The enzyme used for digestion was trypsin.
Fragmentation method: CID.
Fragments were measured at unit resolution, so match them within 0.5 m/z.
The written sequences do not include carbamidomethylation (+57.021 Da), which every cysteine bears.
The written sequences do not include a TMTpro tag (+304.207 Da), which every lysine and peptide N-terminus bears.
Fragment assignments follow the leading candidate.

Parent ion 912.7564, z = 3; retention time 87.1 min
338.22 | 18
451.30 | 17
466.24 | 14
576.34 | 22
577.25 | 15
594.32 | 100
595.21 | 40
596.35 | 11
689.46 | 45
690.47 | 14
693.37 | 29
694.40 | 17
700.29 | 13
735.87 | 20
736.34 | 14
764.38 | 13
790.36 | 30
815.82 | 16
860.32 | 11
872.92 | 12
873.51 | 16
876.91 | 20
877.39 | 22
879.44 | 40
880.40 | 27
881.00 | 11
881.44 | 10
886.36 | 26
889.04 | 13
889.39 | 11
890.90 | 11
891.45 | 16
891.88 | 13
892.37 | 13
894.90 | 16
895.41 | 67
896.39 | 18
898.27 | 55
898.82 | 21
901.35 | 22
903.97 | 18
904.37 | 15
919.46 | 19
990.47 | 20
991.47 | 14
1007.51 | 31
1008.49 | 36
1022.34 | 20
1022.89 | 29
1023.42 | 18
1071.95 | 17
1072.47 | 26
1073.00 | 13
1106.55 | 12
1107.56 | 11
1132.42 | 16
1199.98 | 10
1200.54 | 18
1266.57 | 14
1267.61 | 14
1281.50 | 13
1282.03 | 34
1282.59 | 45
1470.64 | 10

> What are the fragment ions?
338.22,y2
466.24,y3
594.32,y4
693.37,y5
764.38,y6
879.44,y7
1007.51,y8
1106.55,y9
1266.57,y10
576.34,b3
689.46,b4
790.36,b5
919.46,b6
700.29,b10++
1470.64,b11
735.87,b11++
815.82,b12++
1200.54,b19++
1282.03,b20++
990.47,b7 or y8-NH3
1071.95,b17++ or y18-H2O++
595.21,y4 iso1
690.47,b4 iso1
880.40,y7 iso1
1267.61,y10 iso1

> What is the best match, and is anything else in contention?
DGVLTEAM[Oxidation]M[Oxidation]DACVQDAVQQYR (very strong, 99%)

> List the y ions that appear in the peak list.
y2, y3, y4, y5, y6, y7, y8, y9 and y10.

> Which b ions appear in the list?
b3, b4, b5, b6, b10, b11, b12, b19 and b20.

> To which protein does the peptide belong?
ATPase family AAA domain-containing protein 3B (ATAD3B, Q5T9A4), residues 546 to 566.

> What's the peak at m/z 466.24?
Peak m/z 466.24 -> y3: the last 3 residues (QYR), charge 1+.